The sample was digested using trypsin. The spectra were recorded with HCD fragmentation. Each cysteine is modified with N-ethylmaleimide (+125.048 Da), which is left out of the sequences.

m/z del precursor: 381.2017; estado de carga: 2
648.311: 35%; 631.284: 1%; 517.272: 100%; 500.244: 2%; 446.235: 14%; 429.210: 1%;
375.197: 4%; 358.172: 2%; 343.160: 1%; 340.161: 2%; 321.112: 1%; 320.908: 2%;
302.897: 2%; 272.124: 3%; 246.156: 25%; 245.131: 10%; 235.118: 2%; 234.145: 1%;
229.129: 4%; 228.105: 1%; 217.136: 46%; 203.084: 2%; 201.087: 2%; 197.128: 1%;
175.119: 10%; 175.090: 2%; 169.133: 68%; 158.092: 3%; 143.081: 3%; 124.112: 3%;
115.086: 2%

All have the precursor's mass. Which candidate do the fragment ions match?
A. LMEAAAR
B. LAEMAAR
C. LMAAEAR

C, which is LMAAEAR.

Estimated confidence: almost certain
Peak identities:
- y5, 517.27
- a2, 217.14
- y6, 648.31
- y2, 246.16
- y4, 446.24
- y1, 175.12
- b2, 245.13
- y3, 375.20
- y2-NH3, 229.13
- y1-NH3, 158.09
- int AAE, 272.12
- int AA, 143.08
- y5-NH3, 500.24
- int AA-CO, 115.09
- int MA, 203.08
- int MA-CO, 175.09
- int AE, 201.09
- y3-NH3, 358.17
- int AAEA, 343.16
- y4-NH3, 429.21
- y6-NH3, 631.28